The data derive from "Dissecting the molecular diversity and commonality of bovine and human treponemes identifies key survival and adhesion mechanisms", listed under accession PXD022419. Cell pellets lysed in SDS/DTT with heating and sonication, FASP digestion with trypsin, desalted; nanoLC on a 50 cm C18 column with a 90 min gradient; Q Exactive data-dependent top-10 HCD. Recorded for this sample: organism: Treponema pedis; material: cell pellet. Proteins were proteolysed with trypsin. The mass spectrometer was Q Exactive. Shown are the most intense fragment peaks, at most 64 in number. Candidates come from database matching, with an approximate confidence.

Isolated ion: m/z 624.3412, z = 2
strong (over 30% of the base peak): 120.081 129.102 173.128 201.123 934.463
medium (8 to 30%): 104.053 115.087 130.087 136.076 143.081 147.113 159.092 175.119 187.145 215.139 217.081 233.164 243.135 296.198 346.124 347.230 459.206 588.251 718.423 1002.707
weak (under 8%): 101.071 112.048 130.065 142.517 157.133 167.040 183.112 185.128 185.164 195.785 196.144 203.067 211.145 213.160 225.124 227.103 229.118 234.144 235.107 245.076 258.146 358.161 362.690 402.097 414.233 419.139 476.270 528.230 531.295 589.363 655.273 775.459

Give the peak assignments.
147.113  y1
234.144  y2
347.230  y3
476.270  y4
589.363  y5
934.463  y8
201.123  b2
129.102  y1-H2O
130.087  y1-NH3
183.112  b2-H2O
296.198  b3-H2O
173.128  a2
346.124  internal TDE
358.161  internal DEL
459.206  internal ITDE

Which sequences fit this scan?
ISITDELELSK
Certainty: very strong, 99%

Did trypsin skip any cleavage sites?
No.